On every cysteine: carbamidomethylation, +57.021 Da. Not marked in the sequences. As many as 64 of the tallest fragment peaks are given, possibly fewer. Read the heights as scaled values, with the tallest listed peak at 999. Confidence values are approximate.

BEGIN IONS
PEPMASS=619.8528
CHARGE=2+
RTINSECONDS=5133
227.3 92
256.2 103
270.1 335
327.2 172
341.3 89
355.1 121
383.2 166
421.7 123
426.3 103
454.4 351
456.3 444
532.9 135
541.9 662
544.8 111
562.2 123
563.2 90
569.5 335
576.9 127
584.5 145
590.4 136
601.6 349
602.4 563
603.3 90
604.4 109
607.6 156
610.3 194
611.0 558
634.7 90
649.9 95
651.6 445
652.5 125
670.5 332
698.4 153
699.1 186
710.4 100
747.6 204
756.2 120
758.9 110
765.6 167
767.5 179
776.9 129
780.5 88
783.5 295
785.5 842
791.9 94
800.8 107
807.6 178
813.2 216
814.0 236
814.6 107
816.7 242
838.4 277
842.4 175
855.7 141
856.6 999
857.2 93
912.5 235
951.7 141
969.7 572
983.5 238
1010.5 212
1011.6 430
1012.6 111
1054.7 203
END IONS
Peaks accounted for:
856.6: y8
785.5: y7
541.9: y10++
969.7: y9
611.0: prec-H2O++
456.3: y4
454.4: b5
569.5: y5 or b6
670.5: y6
783.5: b8
912.5: b9
1054.7: b11
767.5: y7-H2O
327.2: y3
765.6: b8-H2O
383.2: b4
256.2: y2
Peptide call: GVIIADTIEAAR(+10) 99%
PTMs: a heavy SILAC label on R12
Chemical formula: C47[13C]6H93N11[15N]4O18
Calculated mass: 1237.6906 Da
Explained intensity: 45%
Species: Staphylococcus aureus
Neutral mass: 1237.691 Da
Residues whose order the peaks leave open: G1-V2, T7-I8

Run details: The biological material was derived from Staphylococcus aureus subsp. aureus str. Newman. The digestion used trypsin. MS/MS fragmentation: CID. Fragment m/z values are accurate only to about 0.5.